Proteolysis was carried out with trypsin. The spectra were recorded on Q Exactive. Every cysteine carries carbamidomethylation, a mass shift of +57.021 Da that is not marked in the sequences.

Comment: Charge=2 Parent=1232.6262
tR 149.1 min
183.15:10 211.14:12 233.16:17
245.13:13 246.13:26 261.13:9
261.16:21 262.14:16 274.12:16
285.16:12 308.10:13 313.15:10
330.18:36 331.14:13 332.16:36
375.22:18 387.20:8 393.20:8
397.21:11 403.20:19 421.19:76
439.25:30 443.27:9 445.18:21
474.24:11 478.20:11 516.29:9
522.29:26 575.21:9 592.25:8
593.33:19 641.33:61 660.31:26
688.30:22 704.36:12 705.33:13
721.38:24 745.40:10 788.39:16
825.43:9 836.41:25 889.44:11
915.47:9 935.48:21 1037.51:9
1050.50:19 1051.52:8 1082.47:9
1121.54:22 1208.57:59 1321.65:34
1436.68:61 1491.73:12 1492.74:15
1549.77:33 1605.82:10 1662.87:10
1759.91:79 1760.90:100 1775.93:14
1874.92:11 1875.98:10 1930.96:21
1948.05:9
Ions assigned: 262.14 is y2 | 375.22 is y3 | 522.29 is y4 | 593.33 is y5 | 721.38 is y6 | 836.41 is y7 | 935.48 is y8 | 1050.50 is y9 | 1121.54 is y10 | 1208.57 is y11 | 1321.65 is y12 | 1436.68 is y13 | 1549.77 is y14 | 1662.87 is y15 | 1759.91 is y16 | 1930.96 is y18 | 261.16 is b2 | 421.19 is b3 | 705.33 is b6 | 915.47 is b8 | 704.36 is y6-NH3 | 688.30 is b6-NH3 | 233.16 is a2 | 393.20 is a3 | 183.15 is internal-PL-CO | 211.14 is internal-PL | 246.13 is internal-CI-CO | 274.12 is internal-CI | 285.16 is internal-IGN | 308.10 is internal-FC | 331.14 is internal-CIG | 439.25 is internal-PLLD | 445.18 is internal-CIGN | 1760.90 is y16 13C
Shortlist:
  LFCIGNPLLDISADVDQAFLDK | high
Modifications: only the fixed ones
Formula: C111H174N26O35S
Mass error: +0.9 ppm
Intensity explained: 68%
Backbone bonds with an ion: 18 of 21
Observed mass: 2463.238 Da
Stretches of unproven order: L1-F2, G5-N6, D21-K22
Apparently also in the isolation window: IAM(ox)LAATGLIVQDLFTFPFYSK (2+, m/z 1231.67): 332.16 is b3 | 397.21 is y3 | 516.29 is b5 | 641.33 is y5 | 788.39 is y6 | 889.44 is y7 | 1875.98 is y16